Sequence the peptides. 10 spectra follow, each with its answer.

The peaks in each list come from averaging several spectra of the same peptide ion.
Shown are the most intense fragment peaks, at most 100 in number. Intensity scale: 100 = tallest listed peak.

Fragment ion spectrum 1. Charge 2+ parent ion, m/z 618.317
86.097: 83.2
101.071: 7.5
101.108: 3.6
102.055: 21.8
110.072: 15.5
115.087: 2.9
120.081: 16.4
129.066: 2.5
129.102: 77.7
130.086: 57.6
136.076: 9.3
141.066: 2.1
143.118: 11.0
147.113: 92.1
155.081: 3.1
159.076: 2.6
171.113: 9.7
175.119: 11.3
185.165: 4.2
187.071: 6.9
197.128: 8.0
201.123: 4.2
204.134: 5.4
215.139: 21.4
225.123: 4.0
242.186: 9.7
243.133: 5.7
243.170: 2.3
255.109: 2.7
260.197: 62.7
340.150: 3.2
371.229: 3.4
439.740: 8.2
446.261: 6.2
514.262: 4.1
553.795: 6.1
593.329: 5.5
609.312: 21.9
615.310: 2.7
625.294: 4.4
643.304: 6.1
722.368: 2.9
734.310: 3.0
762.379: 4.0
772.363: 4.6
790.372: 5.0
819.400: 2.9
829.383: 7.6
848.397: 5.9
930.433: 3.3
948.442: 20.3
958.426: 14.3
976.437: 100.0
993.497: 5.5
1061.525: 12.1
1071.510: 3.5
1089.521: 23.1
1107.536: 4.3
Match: ELDREFGELK
Match confidence: 99%
Chemical formula: C54H86N14O19 | Theoretical neutral mass: 1234.6194 Da | Matched intensity: 86% | Bonds covered: 8 of 9 | From protein: UPF0304 protein YfbU (yfbU, P0A8W8) | Taxon: Escherichia coli
Peak assignments: b8+ at 976.437, y1+ at 147.113, immonium L/I at 86.097, y1-H2O+ at 129.102, y2+ at 260.197, y1-NH3+ at 130.086, b9+ at 1089.521, prec-H2O++ at 609.312, a1+ at 102.055, a2+ at 215.139, a8+ at 948.442, immonium F at 120.081, b8-H2O+ at 958.426, a9+ at 1061.525, y2-H2O+ at 242.186, y7++ at 439.740, b7-H2O+ at 829.383, int(GE) at 187.071, y4+ at 446.261, b5+ at 643.304, y9++ at 553.795, b2+ at 243.133, y8+ at 993.497, y5+ at 593.329, b6+ at 790.372, b6-H2O+ at 772.363, b5-H2O+ at 625.294, b4+ at 514.262, b2-H2O+ at 225.123, a6+ at 762.379, immonium K at 101.108, b9-H2O+ at 1071.510, y3-H2O+ at 371.229, b3-H2O+ at 340.150, y6+ at 722.368, a5+ at 615.310, int(GE-CO) at 159.076, y2-NH3+ at 243.170

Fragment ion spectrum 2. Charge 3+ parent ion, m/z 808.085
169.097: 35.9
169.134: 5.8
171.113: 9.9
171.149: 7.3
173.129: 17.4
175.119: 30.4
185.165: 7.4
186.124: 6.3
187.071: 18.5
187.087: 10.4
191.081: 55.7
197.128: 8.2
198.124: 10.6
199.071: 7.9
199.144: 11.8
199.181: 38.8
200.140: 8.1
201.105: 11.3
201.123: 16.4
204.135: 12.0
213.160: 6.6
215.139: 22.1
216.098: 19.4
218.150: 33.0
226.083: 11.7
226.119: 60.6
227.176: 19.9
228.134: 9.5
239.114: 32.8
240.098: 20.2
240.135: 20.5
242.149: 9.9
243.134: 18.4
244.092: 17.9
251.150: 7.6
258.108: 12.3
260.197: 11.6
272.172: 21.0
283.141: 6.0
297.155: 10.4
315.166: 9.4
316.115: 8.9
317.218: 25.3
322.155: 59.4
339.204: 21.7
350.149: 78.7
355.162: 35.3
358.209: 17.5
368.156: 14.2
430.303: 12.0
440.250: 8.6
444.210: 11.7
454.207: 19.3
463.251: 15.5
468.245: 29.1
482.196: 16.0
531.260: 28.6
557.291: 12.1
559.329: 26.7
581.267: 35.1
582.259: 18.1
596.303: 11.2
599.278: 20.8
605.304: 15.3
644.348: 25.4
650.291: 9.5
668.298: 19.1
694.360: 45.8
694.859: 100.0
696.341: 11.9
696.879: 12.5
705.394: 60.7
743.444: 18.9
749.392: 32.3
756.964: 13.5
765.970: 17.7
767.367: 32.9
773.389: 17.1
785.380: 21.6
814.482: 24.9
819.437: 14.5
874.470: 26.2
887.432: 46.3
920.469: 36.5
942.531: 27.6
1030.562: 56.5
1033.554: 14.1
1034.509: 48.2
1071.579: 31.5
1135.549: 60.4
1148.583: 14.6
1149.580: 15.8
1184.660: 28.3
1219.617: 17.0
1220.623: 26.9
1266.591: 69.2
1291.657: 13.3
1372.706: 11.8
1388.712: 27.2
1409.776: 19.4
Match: EQQNVSVPMPQLEQANQALVAK
Match confidence: 99%
Chemical formula: C103H172N30O35S | Theoretical neutral mass: 2421.2322 Da | Matched intensity: 27% | Bonds covered: 12 of 21 | From protein: Penicillin-binding protein 1A (mrcA, P02918) | Taxon: Escherichia coli
Peak assignments: y13++ at 705.394, b5-H2O+ at 581.267, y2+ at 218.150, b7-H2O+ at 767.367, y10+ at 1071.579, int(PQLE) at 468.245, y11+ at 1184.660, y9+ at 942.531, y3+ at 317.218, y8+ at 814.482, int(PQL) at 339.204, b7+ at 785.380, b5+ at 599.278, b2-H2O+ at 240.098, y13+ at 1409.776, int(PMPQ) at 454.207, b6-H2O+ at 668.298, y7+ at 743.444, y2-NH3+ at 201.123, b4-H2O+ at 482.196, y15++ at 819.437, b3-H2O+ at 368.156, y13-NH3++ at 696.879, b2+ at 258.108, y4+ at 430.303, int(PMPQLE) at 696.341, int(PQLEQ) at 596.303, y2-H2O+ at 200.140

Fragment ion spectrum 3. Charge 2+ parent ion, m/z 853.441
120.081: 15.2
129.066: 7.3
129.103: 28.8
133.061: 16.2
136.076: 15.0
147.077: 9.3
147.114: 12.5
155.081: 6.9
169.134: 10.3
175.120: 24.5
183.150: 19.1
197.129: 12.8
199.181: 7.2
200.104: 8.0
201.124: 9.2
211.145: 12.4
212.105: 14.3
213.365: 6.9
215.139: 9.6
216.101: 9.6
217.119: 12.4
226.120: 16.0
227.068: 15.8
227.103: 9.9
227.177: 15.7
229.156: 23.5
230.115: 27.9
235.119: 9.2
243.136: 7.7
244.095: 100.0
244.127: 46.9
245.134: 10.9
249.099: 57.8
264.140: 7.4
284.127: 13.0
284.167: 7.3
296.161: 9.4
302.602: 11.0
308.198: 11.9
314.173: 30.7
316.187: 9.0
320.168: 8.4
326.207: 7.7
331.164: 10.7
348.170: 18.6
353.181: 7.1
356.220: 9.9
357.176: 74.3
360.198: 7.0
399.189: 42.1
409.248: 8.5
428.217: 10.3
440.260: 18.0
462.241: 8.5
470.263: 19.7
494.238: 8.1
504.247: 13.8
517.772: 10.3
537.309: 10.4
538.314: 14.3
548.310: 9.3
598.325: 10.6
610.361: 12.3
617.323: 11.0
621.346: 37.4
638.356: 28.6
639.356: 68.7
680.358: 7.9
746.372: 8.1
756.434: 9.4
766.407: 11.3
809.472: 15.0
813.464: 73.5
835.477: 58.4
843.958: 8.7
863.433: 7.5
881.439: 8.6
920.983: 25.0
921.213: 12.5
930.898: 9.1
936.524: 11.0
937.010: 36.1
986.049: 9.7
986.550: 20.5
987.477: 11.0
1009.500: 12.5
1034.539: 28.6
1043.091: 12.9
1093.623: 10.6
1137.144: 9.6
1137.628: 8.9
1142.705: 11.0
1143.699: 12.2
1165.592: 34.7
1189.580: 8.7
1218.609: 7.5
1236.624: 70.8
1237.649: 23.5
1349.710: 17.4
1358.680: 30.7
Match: DQLIAGVQDAFADKSK
Match confidence: 99%
Chemical formula: C74H120N20O26 | Theoretical neutral mass: 1704.8683 Da | Matched intensity: 28% | Bonds covered: 10 of 15 | From protein: FKBP-type peptidyl-prolyl cis-trans isomerase FkpA (fkpA, P45523) | Taxon: Escherichia coli
Peak assignments: b2+ at 244.095, b3+ at 357.176, y12+ at 1236.624, y11+ at 1165.592, y1-H2O+ at 129.103, b4+ at 470.263, y13+ at 1349.710, b2-NH3+ at 227.068, immonium F at 120.081, y1+ at 147.114, y9+ at 1009.500, y2-NH3+ at 217.119, y7+ at 766.407, int(DKS) at 331.164, b6+ at 598.325, a2+ at 216.101, y5+ at 548.310, y8+ at 881.439, int(FADK) at 462.241, b7-NH3+ at 680.358, y12-H2O+ at 1218.609, y8-H2O+ at 863.433

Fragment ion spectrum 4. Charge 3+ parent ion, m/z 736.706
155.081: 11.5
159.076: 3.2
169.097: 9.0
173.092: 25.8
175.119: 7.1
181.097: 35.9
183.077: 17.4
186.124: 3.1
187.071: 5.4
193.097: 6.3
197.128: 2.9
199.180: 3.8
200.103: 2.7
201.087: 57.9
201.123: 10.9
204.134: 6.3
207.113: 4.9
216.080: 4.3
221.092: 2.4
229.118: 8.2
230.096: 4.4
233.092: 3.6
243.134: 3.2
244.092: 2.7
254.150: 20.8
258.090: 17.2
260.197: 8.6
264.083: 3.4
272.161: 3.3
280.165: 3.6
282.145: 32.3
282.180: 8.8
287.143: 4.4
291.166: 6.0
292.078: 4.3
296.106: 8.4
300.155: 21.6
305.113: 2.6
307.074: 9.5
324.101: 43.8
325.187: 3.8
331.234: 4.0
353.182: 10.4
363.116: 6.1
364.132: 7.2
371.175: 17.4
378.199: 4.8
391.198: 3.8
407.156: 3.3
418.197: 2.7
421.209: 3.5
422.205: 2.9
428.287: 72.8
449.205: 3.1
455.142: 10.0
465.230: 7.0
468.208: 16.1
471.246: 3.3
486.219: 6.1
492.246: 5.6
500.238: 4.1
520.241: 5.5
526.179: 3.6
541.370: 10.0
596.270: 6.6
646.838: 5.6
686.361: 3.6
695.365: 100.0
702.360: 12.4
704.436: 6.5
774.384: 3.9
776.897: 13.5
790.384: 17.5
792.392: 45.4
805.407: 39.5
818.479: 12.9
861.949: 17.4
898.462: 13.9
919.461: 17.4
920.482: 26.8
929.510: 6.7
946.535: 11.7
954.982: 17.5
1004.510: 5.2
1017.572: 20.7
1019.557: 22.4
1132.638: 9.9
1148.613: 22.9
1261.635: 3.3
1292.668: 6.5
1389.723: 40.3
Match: EAVADIGYPC(cam)IVKPVMSSSGK
Match confidence: 99%
Chemical formula: C96H158N24O31S2 | Theoretical neutral mass: 2207.0966 Da | Matched intensity: 50% | Bonds covered: 17 of 20 | From protein: Formate-dependent phosphoribosylglycinamide formyltransferase (purT, P33221) | Taxon: Escherichia coli
Peak assignments: b2+ at 201.087, y8+ at 792.392, y13+ at 1389.723, y15++ at 805.407, b3-H2O+ at 282.145, y9+ at 920.482, a2+ at 173.092, y10+ at 1019.557, b3+ at 300.155, y18++ at 954.982, y17++ at 919.461, int(PC(cam)I) at 371.175, y16++ at 861.949, b2-H2O+ at 183.077, int(PC(cam)) at 258.090, b5-H2O+ at 468.208, y14++ at 776.897, int(DI-CO) at 201.123, b4-H2O+ at 353.182, y11+ at 1132.638, int(DI) at 229.118, y5+ at 465.230, y6+ at 596.270, y12+ at 1292.668, y2+ at 204.134, int(GY-CO) at 193.097, b5+ at 486.219, y3+ at 291.166, y12++ at 646.838, int(AD) at 187.071, y19++ at 1004.510, y4+ at 378.199, int(PC(cam)-CO) at 230.096, y8-H2O+ at 774.384, y13-H2O++ at 686.361, a3+ at 272.161, int(AD-CO) at 159.076, y2-H2O+ at 186.124, int(DIGY) at 449.205, int(PV) at 197.128, int(GY) at 221.092

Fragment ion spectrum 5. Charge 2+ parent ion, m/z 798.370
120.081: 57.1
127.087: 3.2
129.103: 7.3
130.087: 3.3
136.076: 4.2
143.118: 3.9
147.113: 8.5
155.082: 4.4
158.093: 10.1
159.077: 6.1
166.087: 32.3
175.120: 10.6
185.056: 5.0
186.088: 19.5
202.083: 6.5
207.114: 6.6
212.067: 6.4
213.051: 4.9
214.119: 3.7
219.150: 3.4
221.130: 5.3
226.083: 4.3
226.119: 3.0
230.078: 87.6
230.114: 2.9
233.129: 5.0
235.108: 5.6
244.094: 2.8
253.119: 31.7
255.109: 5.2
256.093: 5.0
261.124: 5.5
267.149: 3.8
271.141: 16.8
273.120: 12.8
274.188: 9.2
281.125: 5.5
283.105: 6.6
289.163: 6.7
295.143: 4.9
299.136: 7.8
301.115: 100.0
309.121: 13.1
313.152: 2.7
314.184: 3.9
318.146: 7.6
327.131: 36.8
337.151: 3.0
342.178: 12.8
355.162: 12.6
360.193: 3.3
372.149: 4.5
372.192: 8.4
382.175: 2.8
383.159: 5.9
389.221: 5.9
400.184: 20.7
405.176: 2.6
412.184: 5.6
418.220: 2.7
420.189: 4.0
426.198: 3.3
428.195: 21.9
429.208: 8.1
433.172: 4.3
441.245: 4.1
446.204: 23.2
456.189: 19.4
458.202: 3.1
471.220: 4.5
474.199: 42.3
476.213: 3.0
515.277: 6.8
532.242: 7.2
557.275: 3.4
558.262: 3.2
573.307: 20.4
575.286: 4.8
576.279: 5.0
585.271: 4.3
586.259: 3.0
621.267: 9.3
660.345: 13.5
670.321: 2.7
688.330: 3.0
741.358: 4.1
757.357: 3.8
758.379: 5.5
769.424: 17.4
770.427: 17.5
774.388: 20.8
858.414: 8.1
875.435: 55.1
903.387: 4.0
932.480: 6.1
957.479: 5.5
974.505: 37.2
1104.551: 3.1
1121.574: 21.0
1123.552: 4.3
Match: DNAVADGPYVGVNASF
Match confidence: 99%
Chemical formula: C70H102N18O25 | Theoretical neutral mass: 1594.7264 Da | Matched intensity: 40% | Bonds covered: 7 of 15 | From protein: Outer membrane protein YfaZ (yfaZ, P76471) | Taxon: Escherichia coli
Peak assignments: b3+ at 301.115, b2+ at 230.078, immonium F at 120.081, y1+ at 166.087, y2+ at 253.119, b4+ at 400.184, int(GVN) at 271.141, a3+ at 273.120, int(GVNA) at 342.178, a4+ at 372.192, int(GPY) at 318.146, b3-H2O+ at 283.105, a2+ at 202.083, b2-H2O+ at 212.067, b4-NH3+ at 383.159, y2-H2O+ at 235.108, y6-H2O+ at 576.279, b2-NH3+ at 213.051, b5+ at 471.220, int(DGPY) at 433.172, immonium Y at 136.076, y4-H2O+ at 420.189, b9+ at 903.387, int(PYV) at 360.193, int(ADG) at 244.094, b4-H2O+ at 382.175

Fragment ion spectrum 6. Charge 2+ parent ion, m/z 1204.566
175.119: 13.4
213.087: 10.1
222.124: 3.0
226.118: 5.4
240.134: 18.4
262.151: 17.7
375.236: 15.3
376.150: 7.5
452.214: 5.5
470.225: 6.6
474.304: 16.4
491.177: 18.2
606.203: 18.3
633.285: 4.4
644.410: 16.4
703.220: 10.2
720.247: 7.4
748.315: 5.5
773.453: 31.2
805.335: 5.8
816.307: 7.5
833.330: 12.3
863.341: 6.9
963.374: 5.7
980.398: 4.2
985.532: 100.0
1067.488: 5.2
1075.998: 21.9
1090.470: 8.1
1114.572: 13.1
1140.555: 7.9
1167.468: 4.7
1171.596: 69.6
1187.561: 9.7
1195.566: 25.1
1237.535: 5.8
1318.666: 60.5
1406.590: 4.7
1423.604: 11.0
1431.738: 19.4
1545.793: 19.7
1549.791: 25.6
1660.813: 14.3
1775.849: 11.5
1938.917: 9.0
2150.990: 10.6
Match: EKPDYDDNLFGEPDEGIVISR
Match confidence: 99%
Chemical formula: C105H158N26O39 | Theoretical neutral mass: 2407.1179 Da | Matched intensity: 85% | Bonds covered: 16 of 20 | From protein: Small ribosomal subunit biogenesis GTPase RsgA (rsgA, P39286) | Taxon: Escherichia coli
Peak assignments: y9+ at 985.532, y11+ at 1171.596, y12+ at 1318.666, y7+ at 773.453, prec-H2O++ at 1195.566, y19++ at 1075.998, y14+ at 1545.793, y13+ at 1431.738, b2-H2O+ at 240.134, int(PDYDD) at 606.203, int(PDYD) at 491.177, y2+ at 262.151, y6+ at 644.410, y4+ at 474.304, y3+ at 375.236, y15+ at 1660.813, y1+ at 175.119, y10+ at 1114.572, y16+ at 1775.849, b12+ at 1423.604, y19+ at 2150.990, int(PD) at 213.087, y17+ at 1938.917, b9+ at 1090.470, int(PDY) at 376.150, int(PDYDDN) at 720.247, b7+ at 863.341, b4+ at 470.225, b10+ at 1237.535, b6+ at 748.315, b4-H2O+ at 452.214, y19-NH3++ at 1067.488, b5+ at 633.285

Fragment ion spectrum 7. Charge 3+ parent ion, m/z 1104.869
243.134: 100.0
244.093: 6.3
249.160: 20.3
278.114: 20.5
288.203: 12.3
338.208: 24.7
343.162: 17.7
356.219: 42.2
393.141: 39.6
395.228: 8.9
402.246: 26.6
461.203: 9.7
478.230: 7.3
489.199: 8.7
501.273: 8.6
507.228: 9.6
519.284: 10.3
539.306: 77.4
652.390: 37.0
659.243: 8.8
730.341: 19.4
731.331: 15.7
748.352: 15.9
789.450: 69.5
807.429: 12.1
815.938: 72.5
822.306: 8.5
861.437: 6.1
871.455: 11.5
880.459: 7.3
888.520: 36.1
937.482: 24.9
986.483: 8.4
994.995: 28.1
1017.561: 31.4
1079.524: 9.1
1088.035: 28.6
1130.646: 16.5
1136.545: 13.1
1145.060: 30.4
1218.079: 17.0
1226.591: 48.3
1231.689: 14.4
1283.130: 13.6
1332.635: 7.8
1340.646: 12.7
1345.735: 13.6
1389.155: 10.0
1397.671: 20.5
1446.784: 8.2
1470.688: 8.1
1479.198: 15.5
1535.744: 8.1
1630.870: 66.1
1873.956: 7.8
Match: EILYNDIYNWDNEPSTNTLEVHIHNLR
Match confidence: 99%
Chemical formula: C147H218N40O48 | Theoretical neutral mass: 3311.5847 Da | Matched intensity: 93% | Bonds covered: 23 of 26 | From protein: Transcriptional regulatory protein BasR (basR, P30843) | Taxon: Escherichia coli
Peak assignments: b2+ at 243.134, y4+ at 539.306, y14++ at 815.938, y6+ at 789.450, y14+ at 1630.870, y20++ at 1226.591, b3+ at 356.219, int(YND) at 393.141, y5+ at 652.390, y7+ at 888.520, y8+ at 1017.561, y19++ at 1145.060, y18++ at 1088.035, y17++ at 994.995, y3+ at 402.246, y16++ at 937.482, b3-H2O+ at 338.208, y23++ at 1397.671, int(YN) at 278.114, b6-H2O+ at 730.341, int(NDI) at 343.162, y20-NH3++ at 1218.079, y9+ at 1130.646, b6+ at 748.352, b6-NH3+ at 731.331, y24++ at 1479.198, y10+ at 1231.689, y21++ at 1283.130, y11+ at 1345.735, y19-NH3++ at 1136.545, y22++ at 1340.646, y2+ at 288.203, y14-NH3++ at 807.429, y15-H2O++ at 871.455, b4+ at 519.284, y23-NH3++ at 1389.155, y18-NH3++ at 1079.524, y6++ at 395.228, b4-H2O+ at 501.273, y17-NH3++ at 986.483, y12+ at 1446.784, y25++ at 1535.744, y24-NH3++ at 1470.688, y16+ at 1873.956, y15++ at 880.459, int(NE) at 244.093, b7+ at 861.437

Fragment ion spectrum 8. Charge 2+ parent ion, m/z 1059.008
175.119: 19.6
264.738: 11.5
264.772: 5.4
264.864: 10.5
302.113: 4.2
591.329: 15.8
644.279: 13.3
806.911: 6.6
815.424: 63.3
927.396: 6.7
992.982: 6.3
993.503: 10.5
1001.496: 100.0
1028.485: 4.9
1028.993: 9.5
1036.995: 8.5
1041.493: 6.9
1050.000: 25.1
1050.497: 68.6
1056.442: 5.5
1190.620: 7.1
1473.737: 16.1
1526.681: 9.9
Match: DWADRPGEENKVEAITMR
Match confidence: 90%
Chemical formula: C89H141N27O31S | Theoretical neutral mass: 2116.0008 Da | Matched intensity: 84% | Bonds covered: 8 of 17 | From protein: Multidrug efflux pump subunit AcrB (acrB, P31224) | Taxon: Escherichia coli
Peak assignments: y17++ at 1001.496, prec-NH3++ at 1050.497, y14++ at 815.424, prec-H2O++ at 1050.000, y1+ at 175.119, y13+ at 1473.737, y5+ at 591.329, b5+ at 644.279, b13+ at 1526.681, y10+ at 1190.620, b8+ at 927.396, y14-NH3++ at 806.911, y17-NH3++ at 992.982, b9+ at 1056.442, b2+ at 302.113

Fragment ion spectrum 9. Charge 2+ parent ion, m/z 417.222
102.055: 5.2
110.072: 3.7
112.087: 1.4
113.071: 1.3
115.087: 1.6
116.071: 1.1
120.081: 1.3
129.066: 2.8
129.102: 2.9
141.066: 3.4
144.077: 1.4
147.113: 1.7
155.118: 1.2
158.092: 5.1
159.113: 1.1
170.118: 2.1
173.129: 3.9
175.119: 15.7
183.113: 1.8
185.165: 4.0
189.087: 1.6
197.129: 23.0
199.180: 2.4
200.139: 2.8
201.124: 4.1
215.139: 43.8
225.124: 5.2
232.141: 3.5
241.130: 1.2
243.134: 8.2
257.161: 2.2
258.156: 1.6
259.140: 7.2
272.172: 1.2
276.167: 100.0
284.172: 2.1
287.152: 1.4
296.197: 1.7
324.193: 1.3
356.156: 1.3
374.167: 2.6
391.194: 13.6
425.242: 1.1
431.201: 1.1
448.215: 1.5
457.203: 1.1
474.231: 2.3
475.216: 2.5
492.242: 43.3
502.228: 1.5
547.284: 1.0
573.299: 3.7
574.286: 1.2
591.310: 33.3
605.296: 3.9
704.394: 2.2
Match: ELVTDTR
Match confidence: 99%
Chemical formula: C34H60N10O14 | Theoretical neutral mass: 832.4290 Da | Matched intensity: 79% | Bonds covered: 6 of 6 | From protein: Protein phosphatase CheZ (cheZ, P0A9H9) | Taxon: Escherichia coli
Peak assignments: y2+ at 276.167, a2+ at 215.139, y4+ at 492.242, y5+ at 591.310, y1+ at 175.119, y3+ at 391.194, b2+ at 243.134, y2-NH3+ at 259.140, b2-H2O+ at 225.124, a1+ at 102.055, y1-NH3+ at 158.092, int(VT) at 201.124, int(VT-CO) at 173.129, y5-H2O+ at 573.299, y3-NH3+ at 374.167, y4-NH3+ at 475.216, y4-H2O+ at 474.231, y6+ at 704.394, int(VT-H2O) at 183.113, y2-H2O+ at 258.156, immonium R-NH3 at 112.087, y5-H2O++ at 287.152, b3-H2O+ at 324.193, y5-NH3+ at 574.286, b4-H2O+ at 425.242

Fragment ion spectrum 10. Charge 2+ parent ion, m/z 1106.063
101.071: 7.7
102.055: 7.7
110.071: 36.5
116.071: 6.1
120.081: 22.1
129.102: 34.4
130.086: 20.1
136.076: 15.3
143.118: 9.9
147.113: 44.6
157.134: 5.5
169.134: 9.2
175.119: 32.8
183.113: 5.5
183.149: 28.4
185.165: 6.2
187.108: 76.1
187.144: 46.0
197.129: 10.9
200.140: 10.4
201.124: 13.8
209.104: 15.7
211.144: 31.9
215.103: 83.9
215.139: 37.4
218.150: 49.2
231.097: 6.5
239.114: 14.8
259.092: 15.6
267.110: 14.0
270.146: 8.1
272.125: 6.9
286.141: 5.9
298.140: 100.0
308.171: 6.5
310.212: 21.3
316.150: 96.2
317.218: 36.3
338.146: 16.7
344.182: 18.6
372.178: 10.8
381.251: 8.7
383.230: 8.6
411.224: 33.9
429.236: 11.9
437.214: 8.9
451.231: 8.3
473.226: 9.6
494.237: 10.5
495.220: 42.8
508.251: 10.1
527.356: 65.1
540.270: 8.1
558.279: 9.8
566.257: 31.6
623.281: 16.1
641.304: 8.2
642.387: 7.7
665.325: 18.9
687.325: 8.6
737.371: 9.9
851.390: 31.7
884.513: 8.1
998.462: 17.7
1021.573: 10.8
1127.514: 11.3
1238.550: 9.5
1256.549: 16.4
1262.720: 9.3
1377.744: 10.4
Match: DVTIEEFN(deam)AVAHELDPIVAK
Match confidence: 99%
Chemical formula: C99H155N23O34 | Theoretical neutral mass: 2210.1107 Da | Matched intensity: 79% | Bonds covered: 14 of 19 | From protein: Galactokinase (galK, P0A6T3) | Taxon: Escherichia coli
Peak assignments: b3-H2O+ at 298.140, b3+ at 316.150, b2+ at 215.103, a2+ at 187.108, y5+ at 527.356, y2+ at 218.150, int(TI-CO) at 187.144, y1+ at 147.113, int(HELD) at 495.220, int(TI) at 215.139, immonium H at 110.071, y3+ at 317.218, y1-H2O+ at 129.102, b4-H2O+ at 411.224, int(PI) at 211.144, int(PI-CO) at 183.149, immonium F at 120.081, int(PIV) at 310.212, y1-NH3+ at 130.086, int(TIE) at 344.182, int(AHE) at 338.146, int(AH) at 209.104, int(EE) at 259.092, int(HE-CO) at 239.114, int(HE) at 267.110, y2-NH3+ at 201.124, b4+ at 429.236, int(TI-H2O) at 197.129, y9+ at 1021.573, int(IEE) at 372.178, y2-H2O+ at 200.140, y13+ at 1377.744, b5+ at 558.279, int(TIEE) at 473.226, y12+ at 1262.720, int(VAHE) at 437.214, int(PIVA) at 381.251, b6+ at 687.325, int(AHEL) at 451.231, b5-H2O+ at 540.270, y8+ at 884.513, immonium E at 102.055, y6+ at 642.387, int(EE-CO) at 231.097, int(VAH) at 308.171, int(N(deam)AV) at 286.141

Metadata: The sample comes from Escherichia coli. The technique used to fragment the peptides was HCD.